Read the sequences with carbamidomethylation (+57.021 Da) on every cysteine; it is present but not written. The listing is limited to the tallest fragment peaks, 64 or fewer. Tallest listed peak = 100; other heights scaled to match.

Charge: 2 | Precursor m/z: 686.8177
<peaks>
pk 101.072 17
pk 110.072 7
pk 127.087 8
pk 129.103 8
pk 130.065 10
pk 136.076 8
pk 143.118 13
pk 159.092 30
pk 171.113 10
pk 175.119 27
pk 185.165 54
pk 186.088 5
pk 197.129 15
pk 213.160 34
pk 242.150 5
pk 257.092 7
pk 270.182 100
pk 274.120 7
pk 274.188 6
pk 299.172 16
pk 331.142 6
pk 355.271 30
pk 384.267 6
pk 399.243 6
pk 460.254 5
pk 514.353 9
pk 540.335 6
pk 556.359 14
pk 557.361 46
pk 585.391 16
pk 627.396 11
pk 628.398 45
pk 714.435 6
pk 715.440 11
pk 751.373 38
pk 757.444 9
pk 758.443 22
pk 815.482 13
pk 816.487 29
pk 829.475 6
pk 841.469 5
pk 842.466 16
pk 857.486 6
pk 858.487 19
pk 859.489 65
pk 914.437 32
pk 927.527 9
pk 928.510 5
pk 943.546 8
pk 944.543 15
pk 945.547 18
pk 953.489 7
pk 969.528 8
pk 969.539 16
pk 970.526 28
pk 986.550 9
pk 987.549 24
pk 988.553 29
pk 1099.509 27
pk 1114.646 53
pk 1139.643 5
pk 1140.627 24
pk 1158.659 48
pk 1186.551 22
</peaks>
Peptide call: WSGQYGSFGEVR
Confidence: confident
Mods: none | Chemical formula: C62H85N17O19 | Calculated monoisotopic mass: 1371.6208 Da | Share of listed intensity explained: 18% | Bonds covered: 8 of 11 | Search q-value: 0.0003 | Precursor neutral mass: 1371.621 Da | Order taken from the database: G6-F8, G9-E10
What each peak is:
<peaks>
pk 101.072 17 [imm Q]
pk 110.072 7 [unknown]
pk 127.087 8 [unknown]
pk 129.103 8 [unknown]
pk 130.065 10 [unknown]
pk 136.076 8 [imm Y]
pk 143.118 13 [unknown]
pk 159.092 30 [imm W]
pk 171.113 10 [unknown]
pk 175.119 27 [y1+]
pk 185.165 54 [unknown]
pk 186.088 5 [unknown]
pk 197.129 15 [unknown]
pk 213.160 34 [unknown]
pk 242.150 5 [unknown]
pk 257.092 7 [unknown]
pk 270.182 100 [unknown]
pk 274.120 7 [b2+]
pk 274.188 6 [y2+]
pk 299.172 16 [unknown]
pk 331.142 6 [b3+]
pk 355.271 30 [unknown]
pk 384.267 6 [unknown]
pk 399.243 6 [unknown]
pk 460.254 5 [y4+]
pk 514.353 9 [unknown]
pk 540.335 6 [unknown]
pk 556.359 14 [unknown]
pk 557.361 46 [unknown]
pk 585.391 16 [unknown]
pk 627.396 11 [unknown]
pk 628.398 45 [unknown]
pk 714.435 6 [unknown]
pk 715.440 11 [unknown]
pk 751.373 38 [y7+]
pk 757.444 9 [unknown]
pk 758.443 22 [unknown]
pk 815.482 13 [unknown]
pk 816.487 29 [unknown]
pk 829.475 6 [unknown]
pk 841.469 5 [unknown]
pk 842.466 16 [unknown]
pk 857.486 6 [unknown]
pk 858.487 19 [unknown]
pk 859.489 65 [unknown]
pk 914.437 32 [y8+]
pk 927.527 9 [unknown]
pk 928.510 5 [unknown]
pk 943.546 8 [unknown]
pk 944.543 15 [unknown]
pk 945.547 18 [unknown]
pk 953.489 7 [unknown]
pk 969.528 8 [unknown]
pk 969.539 16 [unknown]
pk 970.526 28 [unknown]
pk 986.550 9 [unknown]
pk 987.549 24 [unknown]
pk 988.553 29 [unknown]
pk 1099.509 27 [y10+]
pk 1114.646 53 [unknown]
pk 1139.643 5 [unknown]
pk 1140.627 24 [unknown]
pk 1158.659 48 [unknown]
pk 1186.551 22 [y11+]
</peaks>

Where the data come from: The analysed material came from Enterobacter cloacae. Sample conditions: strain: ATCC 23355; material: cell lysate; extract: streptavidin enrichment of click-labelled proteins. Peptides were produced with trypsin as the protease. Instrument: Q Exactive Plus. Processing: isotope clusters collapsed and converted to charge 1; other peaks left as measured.